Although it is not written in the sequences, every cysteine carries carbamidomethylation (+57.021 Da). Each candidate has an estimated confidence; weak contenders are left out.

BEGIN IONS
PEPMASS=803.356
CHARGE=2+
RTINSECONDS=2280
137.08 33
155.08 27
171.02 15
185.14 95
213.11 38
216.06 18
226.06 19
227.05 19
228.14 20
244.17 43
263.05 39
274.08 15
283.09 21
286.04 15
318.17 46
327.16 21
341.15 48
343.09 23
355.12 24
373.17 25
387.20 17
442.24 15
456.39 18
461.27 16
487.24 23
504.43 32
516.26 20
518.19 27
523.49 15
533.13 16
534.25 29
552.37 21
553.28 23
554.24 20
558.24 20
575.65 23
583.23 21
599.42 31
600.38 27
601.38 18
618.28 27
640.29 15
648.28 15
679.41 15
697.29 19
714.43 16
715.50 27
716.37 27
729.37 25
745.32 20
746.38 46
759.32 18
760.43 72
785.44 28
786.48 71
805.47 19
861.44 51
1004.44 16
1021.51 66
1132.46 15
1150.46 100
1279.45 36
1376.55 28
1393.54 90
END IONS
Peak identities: 155.08 y1 +K(+8) | 318.17 y2 +Y | 504.43 y3 +W | 618.28 y4 +N | 746.38 y5 +Q | 861.44 y6 +D | 1021.51 y7 +C | 1150.46 y8 +E | 575.65 y8 2+ | 1279.45 y9 +E | 640.29 y9 2+ | 1393.54 y10 +N | 697.29 y10 2+ | 213.11 b2 +VL | 327.16 b3 +N | 745.32 b6 +EEC | 137.08 y1-H2O | 487.24 y3-NH3 | 729.37 y5-NH3 | 1132.46 y8-H2O | 1376.55 y10-NH3 | 185.14 a2
ID: VLNEECDQNWYK(+8) (confidence 99%)
Mods: a heavy SILAC label on K12 | Elemental formula: C63[13C]6H100N16[15N]2O24S | Calculated mass: 1604.7021 Da | Explained intensity: 46% | Bonds covered: 10 of 11 | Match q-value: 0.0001 | Taxon: Homo sapiens

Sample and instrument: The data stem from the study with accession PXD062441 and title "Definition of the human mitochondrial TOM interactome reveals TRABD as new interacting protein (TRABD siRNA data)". Taxonomy: Homo sapiens. The study maps the human mitochondrial TOM complex interactome and identifies TRABD as a new interactor. In this dataset, HEK293 cells were treated with TRABD siRNA or non-targeting siRNA, SILAC labelled, and lysates were mixed to measure the effect of TRABD knockdown on the cellular proteome, in four biological replicates with a label switch. Experimental condition: strain: HEK293 Flp-In T-REx; material: whole cell lysate; medium: SILAC DMEM high glucose with 10% dialyzed FBS; time: 72 h after siRNA transfection; silac mix: TRABD siRNA versus non-targeting siRNA. The proteins had been digested by trypsin. Measured on Orbitrap Ascend (HCD). Fragment m/z values are accurate only to about 0.5.